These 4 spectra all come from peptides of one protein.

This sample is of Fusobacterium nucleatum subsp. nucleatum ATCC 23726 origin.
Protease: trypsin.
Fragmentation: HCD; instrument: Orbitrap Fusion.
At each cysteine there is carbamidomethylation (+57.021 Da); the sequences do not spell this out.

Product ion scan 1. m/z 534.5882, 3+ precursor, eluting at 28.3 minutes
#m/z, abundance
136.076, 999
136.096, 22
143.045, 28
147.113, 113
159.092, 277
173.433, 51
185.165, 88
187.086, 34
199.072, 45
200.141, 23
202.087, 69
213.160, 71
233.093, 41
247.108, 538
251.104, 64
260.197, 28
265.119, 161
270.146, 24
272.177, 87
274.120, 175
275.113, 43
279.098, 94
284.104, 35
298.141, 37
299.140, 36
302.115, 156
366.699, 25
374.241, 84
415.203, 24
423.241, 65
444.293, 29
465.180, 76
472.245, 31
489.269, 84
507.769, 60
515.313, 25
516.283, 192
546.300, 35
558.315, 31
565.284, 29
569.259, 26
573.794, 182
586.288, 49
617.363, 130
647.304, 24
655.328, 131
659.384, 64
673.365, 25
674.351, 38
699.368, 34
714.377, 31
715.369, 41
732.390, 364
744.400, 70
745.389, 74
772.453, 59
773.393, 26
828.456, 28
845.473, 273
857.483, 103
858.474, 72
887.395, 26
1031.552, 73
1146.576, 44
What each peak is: y1 +K = 147.11, y2 +L = 260.20, y3 +N = 374.24, y4 +D = 489.27, y5 +K = 617.36, y6 +D = 732.39, y6++ = 366.70, y7 +I = 845.47, y7++ = 423.24, y8 +W = 1031.55, y8++ = 516.28, y9 +D = 1146.58, y9++ = 573.79, y10++ +Y = 655.33, y4-NH3 = 472.25, y6-H2O = 714.38, y6-NH3 = 715.37, y7-NH3 = 828.46, y8-NH3++ = 507.77, y9-NH3++ = 565.28, a2 = 265.12, internal YD-CO = 251.10, internal DW-CO = 274.12, internal YD = 279.10, internal DW = 302.12, internal YDW = 465.18, imm(Y) = 136.08, imm(W) = 159.09
Top candidate: EYYDWIDKDNLK [high, 99%]

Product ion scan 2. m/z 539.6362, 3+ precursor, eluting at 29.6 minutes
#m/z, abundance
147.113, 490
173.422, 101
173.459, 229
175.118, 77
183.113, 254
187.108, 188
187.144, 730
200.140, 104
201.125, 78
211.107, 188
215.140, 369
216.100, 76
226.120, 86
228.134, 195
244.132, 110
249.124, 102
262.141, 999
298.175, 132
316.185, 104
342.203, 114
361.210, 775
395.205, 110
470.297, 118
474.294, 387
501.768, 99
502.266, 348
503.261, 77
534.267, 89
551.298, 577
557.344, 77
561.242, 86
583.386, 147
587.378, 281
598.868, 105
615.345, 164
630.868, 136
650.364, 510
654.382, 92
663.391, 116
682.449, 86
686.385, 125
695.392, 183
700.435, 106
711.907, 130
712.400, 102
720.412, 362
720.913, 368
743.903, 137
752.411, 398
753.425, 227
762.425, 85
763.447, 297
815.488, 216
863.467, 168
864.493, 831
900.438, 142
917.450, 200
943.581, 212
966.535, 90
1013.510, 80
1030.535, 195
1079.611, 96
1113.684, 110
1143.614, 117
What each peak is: y1 +K = 147.11, y2 +D = 262.14, y3 +V = 361.21, y4 +I = 474.29, y5 +L = 587.38, y7 +DI = 815.49, y8 +K = 943.58, y10 +GI = 1113.68, y10++ = 557.34, y11++ +M[+15.9949] = 630.87, y12++ +E = 695.39, y13++ +N = 752.41, b2 +LN = 228.13, b5 +EM[+15.9949]G = 561.24, b8 +IKD = 917.45, b9 +I = 1030.54, b10 +L = 1143.61, y2-H2O = 244.13, y6-H2O = 682.45, y11-CH4SO++ = 598.87, y12-CH4SO++ = 663.39, y12-H2O++ = 686.39, y13-CH4SO++ = 720.41, y13-NH3++ = 743.90, b2-NH3 = 211.11, b9-CH4SO = 966.54, b9-NH3 = 1013.51, b10-CH4SO = 1079.61, a2 = 200.14, internal DIL = 342.20, internal IKDI = 470.30, y13-CH4SO++ 13C = 720.91
Top candidate: LNEM[+15.9949]GIKDILIVDK [high, 99%]

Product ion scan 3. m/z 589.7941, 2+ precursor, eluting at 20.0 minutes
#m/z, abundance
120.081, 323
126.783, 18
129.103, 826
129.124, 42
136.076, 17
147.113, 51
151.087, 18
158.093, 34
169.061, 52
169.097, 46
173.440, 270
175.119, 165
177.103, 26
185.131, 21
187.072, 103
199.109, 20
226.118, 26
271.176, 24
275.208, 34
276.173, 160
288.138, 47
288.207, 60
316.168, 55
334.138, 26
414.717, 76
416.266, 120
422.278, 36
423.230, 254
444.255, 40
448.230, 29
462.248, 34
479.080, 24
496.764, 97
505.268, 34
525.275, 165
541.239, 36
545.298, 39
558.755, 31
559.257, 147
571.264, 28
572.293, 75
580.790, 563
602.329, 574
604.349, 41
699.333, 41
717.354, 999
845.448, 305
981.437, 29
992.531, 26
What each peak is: y1 +R = 175.12, y2 +L = 288.21, y3 +Q = 416.27, y4 +E = 545.30, y5 +G = 602.33, y6 +D = 717.35, y7 +K = 845.45, y7++ = 423.23, y8 +F = 992.53, y8++ = 496.76, y9++ +G = 525.28, b2 +EG = 187.07, b3 +F = 334.14, y1-NH3 = 158.09, y2-NH3 = 271.18, y6-H2O = 699.33, y7-NH3++ = 414.72, b2-H2O = 169.06, b5-H2O = 559.26, parent-H2O++ = 580.79, internal FK = 276.17, imm(F) = 120.08
Top candidate: EGFKDGEQLR [high, 99%]

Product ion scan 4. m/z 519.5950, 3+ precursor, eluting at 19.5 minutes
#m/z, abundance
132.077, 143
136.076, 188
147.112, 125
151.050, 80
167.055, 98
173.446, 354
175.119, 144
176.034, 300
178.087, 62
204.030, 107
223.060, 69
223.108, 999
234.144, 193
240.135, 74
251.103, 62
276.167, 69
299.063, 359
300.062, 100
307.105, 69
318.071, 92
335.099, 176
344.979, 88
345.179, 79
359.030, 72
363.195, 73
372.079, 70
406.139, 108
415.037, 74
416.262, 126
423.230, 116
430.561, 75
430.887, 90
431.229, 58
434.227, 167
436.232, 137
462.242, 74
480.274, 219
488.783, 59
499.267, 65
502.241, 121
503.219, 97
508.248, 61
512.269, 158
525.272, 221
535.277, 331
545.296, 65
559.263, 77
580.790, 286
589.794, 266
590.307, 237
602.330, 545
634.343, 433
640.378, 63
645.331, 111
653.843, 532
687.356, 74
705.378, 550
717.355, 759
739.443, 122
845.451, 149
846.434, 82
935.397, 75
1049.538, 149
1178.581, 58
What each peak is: y1 +R = 175.12, y3 +QL = 416.26, y5 +GE = 602.33, y6 +D = 717.36, y7 +K = 845.45, y7++ = 423.23, y9 +GF = 1049.54, y9++ = 525.27, y10 +E = 1178.58, y10++ = 589.79, y11++ +K = 653.84, y11+++ = 436.23, b2 +SY = 251.10, y10-H2O++ = 580.79, y11-NH3++ = 645.33, a2 = 223.11, imm(Y) = 136.08
Top candidate: SYKEGFKDGEQLR [high, 99%]

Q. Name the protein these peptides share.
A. ADP-L-glycero-D-manno-heptose-6-epimerase (hldD, Q8RIA5).

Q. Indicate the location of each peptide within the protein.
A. LNEMGIKDILIVDK (19-32), EYYDWIDKDNLK (46-57), SYKEGFKDGEQLR (207-219), EGFKDGEQLR (210-219).

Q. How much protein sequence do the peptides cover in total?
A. 39 of 332 residues covered (12%).